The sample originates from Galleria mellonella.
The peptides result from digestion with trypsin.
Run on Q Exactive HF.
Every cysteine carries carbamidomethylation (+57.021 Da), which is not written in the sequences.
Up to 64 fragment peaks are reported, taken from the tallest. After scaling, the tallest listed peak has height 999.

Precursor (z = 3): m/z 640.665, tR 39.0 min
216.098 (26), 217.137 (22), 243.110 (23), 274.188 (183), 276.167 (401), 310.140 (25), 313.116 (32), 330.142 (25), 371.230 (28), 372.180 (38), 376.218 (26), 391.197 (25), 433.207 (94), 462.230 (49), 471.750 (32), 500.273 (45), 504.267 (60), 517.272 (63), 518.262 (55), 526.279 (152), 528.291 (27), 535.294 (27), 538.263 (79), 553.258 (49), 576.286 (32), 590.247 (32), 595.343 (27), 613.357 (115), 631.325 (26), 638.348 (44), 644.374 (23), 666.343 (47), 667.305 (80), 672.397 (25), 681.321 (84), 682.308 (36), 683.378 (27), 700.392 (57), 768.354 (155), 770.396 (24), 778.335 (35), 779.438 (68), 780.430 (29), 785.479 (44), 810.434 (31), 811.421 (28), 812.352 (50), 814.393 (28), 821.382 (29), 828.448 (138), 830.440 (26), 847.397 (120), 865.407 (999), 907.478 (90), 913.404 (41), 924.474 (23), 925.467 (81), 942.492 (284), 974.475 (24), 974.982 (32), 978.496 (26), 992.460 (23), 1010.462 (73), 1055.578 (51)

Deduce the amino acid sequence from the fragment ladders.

The 3+ precursor ion, m/z 640.665, has neutral mass 1918.973 Da.

With water plus a proton (19.018) as the starting point, the y ladder from the C-terminus reads:
y2 276.167: +257.149 = tentatively E + K, or R + T, order unknown
y3 391.197: +115.030 = D
y4 538.263: +147.066 = F
y5 667.305: +129.042 = E
y6 768.354: +101.049 = T
y7 865.407: +97.053 = P
y8 978.496: +113.089 = L/I
Between the last y ion and the whole peptide (MH+): 941.48 = residues left unassigned

Start at 1.007 (a proton) and follow the b series from the N-terminus:
b(n) 371.230: +370.223 = residues left unassigned
b(n) 500.273: +129.043 = E
b(n) 613.357: +113.084 = L/I
b(n) 700.392: +87.035 = S
b(n) 828.448: +128.056 = Q
b(n) 942.492: +114.044 = N
b(n) 1055.578: +113.086 = L/I

What the steps support is [370.223 Da]ELSQNLPTEFD[257.149 Da]; they leave the rest open. L stands for leucine or isoleucine, which have the same mass.

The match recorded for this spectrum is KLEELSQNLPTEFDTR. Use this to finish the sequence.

KLE accounts for the 370.223 gap (calc. 370.222).
TR accounts for the 257.149 gap (calc. 257.149).
Total: 1918.964 Da calculated, 1918.973 Da from the precursor.

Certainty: 99%
Peak annotations: y(7) 865.41, y(2) 276.17, b(8) 942.49, y(6) 768.35, b(7) 828.45, y(7)-H2O 847.40, b(5) 613.36, y(7)++ 433.21, b(8)-NH3 925.47, y(5) 667.31, y(4) 538.26, b(6) 700.39, b(9) 1055.58, b(4) 500.27, int(LEE) 372.18, int(PTEFD) 590.25, b(8)++ 471.75, b(7)-H2O 810.43, b(7)-NH3 811.42, b(3) 371.23, b(14)-NH3++ 814.39, b(5)-H2O 595.34, b(9)++ 528.29, int(SQ) 216.10, y(8) 978.50, y(3) 391.20, int(SQN) 330.14, a(6) 672.40, b(8)-H2O 924.47, int(QN) 243.11